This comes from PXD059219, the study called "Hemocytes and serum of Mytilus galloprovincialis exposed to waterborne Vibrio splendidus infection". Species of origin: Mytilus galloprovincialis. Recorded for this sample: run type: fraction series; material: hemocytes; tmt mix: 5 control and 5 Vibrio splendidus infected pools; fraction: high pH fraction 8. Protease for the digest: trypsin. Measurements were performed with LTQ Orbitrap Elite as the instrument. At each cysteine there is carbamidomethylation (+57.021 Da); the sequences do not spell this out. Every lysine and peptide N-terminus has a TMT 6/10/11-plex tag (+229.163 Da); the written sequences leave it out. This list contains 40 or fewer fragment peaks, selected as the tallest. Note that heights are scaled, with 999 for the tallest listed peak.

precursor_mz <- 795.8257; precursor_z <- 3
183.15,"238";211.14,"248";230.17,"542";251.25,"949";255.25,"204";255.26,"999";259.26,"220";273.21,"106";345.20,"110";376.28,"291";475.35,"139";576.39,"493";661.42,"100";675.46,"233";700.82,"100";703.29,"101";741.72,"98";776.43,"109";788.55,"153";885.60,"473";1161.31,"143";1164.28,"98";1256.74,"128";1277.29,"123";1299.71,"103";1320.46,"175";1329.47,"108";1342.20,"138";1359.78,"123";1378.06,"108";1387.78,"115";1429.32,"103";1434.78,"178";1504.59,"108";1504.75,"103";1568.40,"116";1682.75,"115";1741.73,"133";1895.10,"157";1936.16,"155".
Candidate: DLKPWTGMLPLVTVK (near certain, 99%)
Formula: C104[13C]12H192N21[15N]3O26S; Error: +3.3 ppm; Explained intensity: 33%; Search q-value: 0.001; From protein: Uncharacterized protein (MGAL_10B067178, A0A8B6BNE8); Location: 157-171; Taxon: Mytilus galloprovincialis; Observed mass: 2384.455 Da; Order not fixed by the main ion series: L2-G7
Marked peaks: 230.17 intact tag, 345.20 b1, 376.28 y1, 475.35 y2, 576.39 y3, 675.46 y4, 788.55 y5, 885.60 y6, 1256.74 b7, 1359.78 a8, 1387.78 b8